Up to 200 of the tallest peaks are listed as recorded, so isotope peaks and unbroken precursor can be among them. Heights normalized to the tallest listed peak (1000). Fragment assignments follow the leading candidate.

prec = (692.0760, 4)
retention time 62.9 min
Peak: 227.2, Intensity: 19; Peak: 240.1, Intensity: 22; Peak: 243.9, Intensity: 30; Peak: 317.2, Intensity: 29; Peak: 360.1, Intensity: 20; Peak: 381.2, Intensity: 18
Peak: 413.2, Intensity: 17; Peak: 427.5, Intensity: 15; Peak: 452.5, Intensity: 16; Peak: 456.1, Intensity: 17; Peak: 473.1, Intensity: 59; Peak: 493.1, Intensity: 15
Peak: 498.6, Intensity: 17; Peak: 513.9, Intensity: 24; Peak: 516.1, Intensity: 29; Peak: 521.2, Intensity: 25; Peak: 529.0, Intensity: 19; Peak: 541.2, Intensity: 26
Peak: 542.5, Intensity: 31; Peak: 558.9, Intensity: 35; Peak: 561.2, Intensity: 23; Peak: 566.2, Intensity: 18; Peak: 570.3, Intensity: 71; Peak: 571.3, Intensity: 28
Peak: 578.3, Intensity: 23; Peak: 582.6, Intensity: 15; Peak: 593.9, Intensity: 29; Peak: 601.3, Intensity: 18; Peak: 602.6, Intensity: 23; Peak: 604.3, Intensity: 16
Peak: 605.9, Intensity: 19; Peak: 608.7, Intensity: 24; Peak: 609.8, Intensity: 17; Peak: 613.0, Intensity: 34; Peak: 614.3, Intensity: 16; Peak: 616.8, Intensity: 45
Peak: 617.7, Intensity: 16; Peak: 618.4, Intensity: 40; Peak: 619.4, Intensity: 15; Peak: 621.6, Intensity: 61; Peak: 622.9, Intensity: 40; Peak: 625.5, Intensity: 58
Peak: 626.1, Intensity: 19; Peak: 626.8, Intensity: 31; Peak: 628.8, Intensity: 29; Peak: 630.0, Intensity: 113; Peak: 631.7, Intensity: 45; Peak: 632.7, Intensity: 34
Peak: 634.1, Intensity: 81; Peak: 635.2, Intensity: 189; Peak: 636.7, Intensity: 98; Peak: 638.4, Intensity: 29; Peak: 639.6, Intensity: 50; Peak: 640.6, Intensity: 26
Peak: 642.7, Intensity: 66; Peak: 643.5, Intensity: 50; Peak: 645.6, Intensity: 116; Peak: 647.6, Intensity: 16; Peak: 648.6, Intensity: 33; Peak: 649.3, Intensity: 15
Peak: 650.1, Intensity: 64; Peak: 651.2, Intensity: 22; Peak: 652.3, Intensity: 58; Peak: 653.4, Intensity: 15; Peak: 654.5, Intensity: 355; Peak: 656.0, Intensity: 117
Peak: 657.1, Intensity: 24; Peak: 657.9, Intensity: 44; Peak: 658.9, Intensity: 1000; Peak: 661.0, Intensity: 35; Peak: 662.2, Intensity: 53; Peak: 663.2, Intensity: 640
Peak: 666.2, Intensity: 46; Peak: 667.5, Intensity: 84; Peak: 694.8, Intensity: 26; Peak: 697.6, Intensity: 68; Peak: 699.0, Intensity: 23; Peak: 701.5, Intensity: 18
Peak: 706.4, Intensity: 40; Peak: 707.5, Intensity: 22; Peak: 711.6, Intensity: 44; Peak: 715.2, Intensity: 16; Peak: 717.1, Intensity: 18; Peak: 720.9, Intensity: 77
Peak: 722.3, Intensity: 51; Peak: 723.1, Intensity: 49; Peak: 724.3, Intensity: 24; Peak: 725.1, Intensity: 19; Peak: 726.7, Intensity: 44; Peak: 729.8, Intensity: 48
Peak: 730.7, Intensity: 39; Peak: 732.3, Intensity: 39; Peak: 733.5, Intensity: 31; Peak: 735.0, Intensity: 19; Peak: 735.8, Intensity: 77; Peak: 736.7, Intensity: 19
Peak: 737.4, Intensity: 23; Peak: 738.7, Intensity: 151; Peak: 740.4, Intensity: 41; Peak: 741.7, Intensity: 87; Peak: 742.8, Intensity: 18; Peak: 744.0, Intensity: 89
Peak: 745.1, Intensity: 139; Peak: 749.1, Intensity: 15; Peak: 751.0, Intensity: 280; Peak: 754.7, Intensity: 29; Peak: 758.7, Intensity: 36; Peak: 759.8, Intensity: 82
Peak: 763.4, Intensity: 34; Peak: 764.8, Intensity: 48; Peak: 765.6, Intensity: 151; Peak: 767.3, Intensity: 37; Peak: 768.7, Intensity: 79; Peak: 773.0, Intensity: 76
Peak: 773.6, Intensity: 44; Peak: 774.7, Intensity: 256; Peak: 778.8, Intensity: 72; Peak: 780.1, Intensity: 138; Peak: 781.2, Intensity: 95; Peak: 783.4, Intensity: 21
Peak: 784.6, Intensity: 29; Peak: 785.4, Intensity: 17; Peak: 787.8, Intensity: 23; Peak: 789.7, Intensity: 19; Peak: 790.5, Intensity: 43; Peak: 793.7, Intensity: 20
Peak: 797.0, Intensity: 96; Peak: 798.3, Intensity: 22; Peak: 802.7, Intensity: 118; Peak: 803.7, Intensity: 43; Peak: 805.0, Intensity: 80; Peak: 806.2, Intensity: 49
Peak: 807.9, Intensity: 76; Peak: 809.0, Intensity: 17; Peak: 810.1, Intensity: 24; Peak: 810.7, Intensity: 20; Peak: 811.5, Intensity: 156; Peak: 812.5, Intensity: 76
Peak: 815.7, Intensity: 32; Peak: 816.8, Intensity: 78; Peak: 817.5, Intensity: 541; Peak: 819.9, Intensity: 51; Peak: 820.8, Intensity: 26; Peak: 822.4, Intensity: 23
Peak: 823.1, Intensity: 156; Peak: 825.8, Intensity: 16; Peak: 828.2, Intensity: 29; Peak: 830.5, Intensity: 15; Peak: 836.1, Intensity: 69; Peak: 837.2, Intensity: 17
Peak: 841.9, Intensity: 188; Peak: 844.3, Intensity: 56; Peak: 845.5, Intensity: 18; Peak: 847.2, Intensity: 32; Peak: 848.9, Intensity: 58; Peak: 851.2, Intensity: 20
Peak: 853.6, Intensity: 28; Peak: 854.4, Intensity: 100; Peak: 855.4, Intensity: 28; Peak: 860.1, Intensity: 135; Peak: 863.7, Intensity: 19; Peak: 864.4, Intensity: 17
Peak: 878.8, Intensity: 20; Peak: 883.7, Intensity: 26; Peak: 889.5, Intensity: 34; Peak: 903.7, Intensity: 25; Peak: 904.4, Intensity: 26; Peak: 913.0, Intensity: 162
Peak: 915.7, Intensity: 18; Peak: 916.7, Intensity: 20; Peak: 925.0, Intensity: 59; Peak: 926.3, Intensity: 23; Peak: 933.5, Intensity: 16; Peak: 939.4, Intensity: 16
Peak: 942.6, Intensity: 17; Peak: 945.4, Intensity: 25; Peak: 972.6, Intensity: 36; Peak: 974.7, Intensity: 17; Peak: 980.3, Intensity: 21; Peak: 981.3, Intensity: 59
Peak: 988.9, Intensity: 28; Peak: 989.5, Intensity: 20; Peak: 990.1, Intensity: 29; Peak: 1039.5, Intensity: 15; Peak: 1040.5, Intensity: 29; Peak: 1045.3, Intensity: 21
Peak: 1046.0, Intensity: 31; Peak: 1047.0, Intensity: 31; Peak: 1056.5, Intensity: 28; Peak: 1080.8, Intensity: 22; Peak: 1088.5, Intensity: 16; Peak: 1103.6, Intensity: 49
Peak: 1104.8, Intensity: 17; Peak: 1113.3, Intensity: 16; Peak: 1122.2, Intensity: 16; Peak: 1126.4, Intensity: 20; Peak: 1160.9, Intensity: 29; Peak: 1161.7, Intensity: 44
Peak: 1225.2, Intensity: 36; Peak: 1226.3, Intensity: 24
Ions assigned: 654.5 b17+++, 751.0 b19+++, 774.7 b20+++, 738.7 b13++, 854.4 b7+ or y15++, 473.1 b4+, 317.2 y3+, 1056.5 y9+
ID: DQNDKPRGFGFVNYANHEC(+57.02)AQKAV
Posterior probability: 99%
Chemical formula: C119H177N37O38S; Cleavages seen: 7 of 23; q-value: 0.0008; Protein match: Polyadenylate-binding protein, cytoplasmic and nuclear (pab1, P31209); Location: 295-318; Measured neutral mass: 2764.275 Da

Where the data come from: Taxonomy: Schizosaccharomyces pombe OY26. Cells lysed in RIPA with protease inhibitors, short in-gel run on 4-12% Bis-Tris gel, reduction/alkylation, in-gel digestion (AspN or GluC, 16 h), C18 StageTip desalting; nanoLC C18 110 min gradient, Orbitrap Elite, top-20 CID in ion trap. Conditions of this sample: strain: oy26; material: whole cell lysate; extract: in-gel digest with AspN. Digestion protease: Asp-N. Mass spectrometer: LTQ Orbitrap Elite. Fragmentation method: CID. Low-resolution MS/MS; allow 0.5 m/z on fragment masses.